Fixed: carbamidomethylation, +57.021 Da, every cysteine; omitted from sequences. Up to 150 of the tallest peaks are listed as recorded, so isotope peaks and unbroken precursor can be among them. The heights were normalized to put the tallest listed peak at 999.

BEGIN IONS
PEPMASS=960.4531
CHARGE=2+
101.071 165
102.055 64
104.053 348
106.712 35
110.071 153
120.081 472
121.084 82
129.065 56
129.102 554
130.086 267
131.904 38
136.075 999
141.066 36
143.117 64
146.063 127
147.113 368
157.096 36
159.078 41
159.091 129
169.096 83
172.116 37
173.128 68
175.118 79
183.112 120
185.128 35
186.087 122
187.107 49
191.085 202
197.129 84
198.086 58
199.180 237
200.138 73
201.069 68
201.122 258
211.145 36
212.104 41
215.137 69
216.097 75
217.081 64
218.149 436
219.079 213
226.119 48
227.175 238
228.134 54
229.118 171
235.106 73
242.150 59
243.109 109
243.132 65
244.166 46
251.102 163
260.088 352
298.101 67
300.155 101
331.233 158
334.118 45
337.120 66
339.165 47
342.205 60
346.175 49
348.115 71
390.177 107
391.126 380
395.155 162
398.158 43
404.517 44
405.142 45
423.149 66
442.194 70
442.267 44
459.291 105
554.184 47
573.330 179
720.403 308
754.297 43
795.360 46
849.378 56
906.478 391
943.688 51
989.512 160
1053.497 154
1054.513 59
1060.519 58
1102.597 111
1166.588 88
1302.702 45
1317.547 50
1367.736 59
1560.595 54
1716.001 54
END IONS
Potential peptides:
1. MSGDYSLLM[Oxidation]WFNQIAK, probability 99%
Modifications: oxidation on M9; Molecular formula: C87H130N20O25S2; Monoisotopic mass: 1918.8957 Da; Share of listed intensity explained: 70%; Cleavages seen: 11 of 15; Measured neutral mass: 1918.892 Da; Stretches of unproven order: M1-S2, G3-D4, S6-L7, L8-M9
Annotation: 101.071 [imm(Q)]; 104.053 [imm(M)]; 120.081 [imm(F)]; 121.084 [imm(F) isotope]; 129.102 [y1-H2O]; 130.086 [y1-NH3]; 136.075 [imm(Y)]; 147.113 [y1]; 159.091 [imm(W)]; 185.128 [internal-IA]; 191.085 [a2]; 199.180 [internal-LL-CO]; 200.138 [y2-H2O]; 201.069 [b2-H2O]; 201.122 [y2-NH3]; 218.149 [y2]; 219.079 [b2]; 227.175 [internal-LL]; 242.150 [internal-QI]; 243.109 [internal-NQ]; 251.102 [internal-YS]; 260.088 [internal-SGD]; 331.233 [y3]; 334.118 [internal-M[Oxidation]W]; 390.177 [internal-FNQ]; 391.126 [b4]; 423.149 [internal-SGDY]; 442.267 [y4-NH3]; 459.291 [y4]; 554.184 [b5]; 573.330 [y5]; 720.403 [y6]; 754.297 [b7]; 849.378 [b8-H2O]; 906.478 [y7]; 989.512 [y8-CH4SO]; 1102.597 [y9-CH4SO]; 1166.588 [y9]

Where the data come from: Cleavage enzyme: trypsin. The experiment used Q Exactive as its mass spectrometer. Fragment peaks have been charge-reduced to 1+ wherever their charge could be determined.